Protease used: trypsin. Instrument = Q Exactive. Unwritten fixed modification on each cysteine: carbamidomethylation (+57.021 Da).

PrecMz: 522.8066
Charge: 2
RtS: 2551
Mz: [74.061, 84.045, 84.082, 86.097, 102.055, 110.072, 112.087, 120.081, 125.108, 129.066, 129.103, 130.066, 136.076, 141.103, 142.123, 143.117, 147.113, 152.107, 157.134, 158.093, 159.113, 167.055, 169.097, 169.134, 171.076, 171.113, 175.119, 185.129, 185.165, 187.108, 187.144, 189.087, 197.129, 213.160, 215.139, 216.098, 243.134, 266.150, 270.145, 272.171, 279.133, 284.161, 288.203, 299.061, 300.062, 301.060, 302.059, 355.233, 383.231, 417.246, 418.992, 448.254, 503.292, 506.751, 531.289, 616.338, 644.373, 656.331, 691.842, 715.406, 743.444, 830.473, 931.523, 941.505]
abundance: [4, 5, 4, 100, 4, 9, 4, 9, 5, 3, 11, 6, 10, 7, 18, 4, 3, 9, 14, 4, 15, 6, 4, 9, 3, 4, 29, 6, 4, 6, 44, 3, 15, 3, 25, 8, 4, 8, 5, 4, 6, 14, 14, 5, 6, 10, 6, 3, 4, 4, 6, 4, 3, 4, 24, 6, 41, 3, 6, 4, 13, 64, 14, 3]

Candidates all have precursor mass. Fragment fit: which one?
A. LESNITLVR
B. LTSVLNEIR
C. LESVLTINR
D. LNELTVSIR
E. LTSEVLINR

Best fit: B
Matched b and y fragment ions: 3 for A, 10 for B, 4 for C, 3 for D and 5 for E.

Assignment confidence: 99%
Ion assignments: immonium T 74.061 | immonium E-H2O 84.045 | immonium L/I 86.097 | immonium E 102.055 | immonium R-NH3 112.087 | y1-NH3 158.093 | internal SV-CO 159.113 | internal SV-H2O 169.097 | internal TS-H2O 171.076 | y1 175.119 | internal VL-CO 185.165 | internal SV 187.108 | a2 187.144 | internal TS 189.087 | b2-H2O 197.129 | internal VL 213.160 | b2 215.139 | internal EI 243.134 | y4++ 266.150 | b3-H2O 284.161 | y2 288.203 | b4-H2O 383.231 | y3 417.246 | y4 531.289 | y5 644.373 | y6 743.444 | y7 830.473 | y8 931.523